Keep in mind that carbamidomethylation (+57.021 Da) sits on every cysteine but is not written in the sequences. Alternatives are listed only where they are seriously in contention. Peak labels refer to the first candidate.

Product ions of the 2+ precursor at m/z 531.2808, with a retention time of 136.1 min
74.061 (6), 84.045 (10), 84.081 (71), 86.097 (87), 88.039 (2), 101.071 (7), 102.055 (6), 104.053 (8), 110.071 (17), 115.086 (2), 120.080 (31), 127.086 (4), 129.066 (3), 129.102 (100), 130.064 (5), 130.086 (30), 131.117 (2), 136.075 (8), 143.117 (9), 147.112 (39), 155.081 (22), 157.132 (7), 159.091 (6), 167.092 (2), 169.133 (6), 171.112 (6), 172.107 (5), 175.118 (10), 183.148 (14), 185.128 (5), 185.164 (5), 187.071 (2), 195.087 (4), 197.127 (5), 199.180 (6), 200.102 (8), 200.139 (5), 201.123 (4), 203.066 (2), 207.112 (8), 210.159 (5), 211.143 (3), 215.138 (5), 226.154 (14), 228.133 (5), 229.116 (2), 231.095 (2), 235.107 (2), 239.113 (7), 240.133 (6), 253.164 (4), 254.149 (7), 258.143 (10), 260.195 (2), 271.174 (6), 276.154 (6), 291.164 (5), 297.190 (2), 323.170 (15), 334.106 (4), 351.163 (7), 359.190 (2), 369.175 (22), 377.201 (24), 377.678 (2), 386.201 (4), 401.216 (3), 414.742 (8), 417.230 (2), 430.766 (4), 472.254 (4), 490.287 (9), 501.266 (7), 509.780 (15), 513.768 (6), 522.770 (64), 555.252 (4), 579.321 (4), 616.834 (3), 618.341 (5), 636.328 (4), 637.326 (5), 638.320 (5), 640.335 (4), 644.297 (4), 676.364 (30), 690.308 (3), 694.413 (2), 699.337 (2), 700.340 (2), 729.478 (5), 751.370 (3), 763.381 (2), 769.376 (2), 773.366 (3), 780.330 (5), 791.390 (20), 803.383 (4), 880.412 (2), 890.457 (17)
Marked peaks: imm T at 74.06, imm E-H2O at 84.05, imm K-NH3 at 84.08, imm L/I at 86.10, imm D at 88.04, imm E at 102.06, y1-H2O at 129.10, y1-NH3 at 130.09, y1 at 147.11, imm W at 159.09, b1 at 172.11, b2-H2O at 253.16, b2-NH3 at 254.15, y2-H2O at 258.14, b2 at 271.17, y2 at 276.15, y3-H2O at 359.19, b3-NH3 at 369.18, y3 at 377.20, b3 at 386.20, internal WLT at 401.22, y4 at 490.29, precursor-NH3(2+) at 522.77, b4-NH3 at 555.25, y5 at 676.36, y6 at 791.39, y7 at 890.46
Proposed sequence: [+43.0058]-KVDWLTEK
Assignment confidence: 99%
PTMs: carbamylation on the N-terminus
Monoisotopic mass: 1060.5553 Da
Mass error: -7.8 ppm
Matched intensity: 59%
Bonds covered: 7 of 7
Order taken from the database: none

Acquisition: The sample was sourced from Homo sapiens. Recorded for this sample: material: glioblastoma cell line cells. The technique used to fragment the peptides was HCD.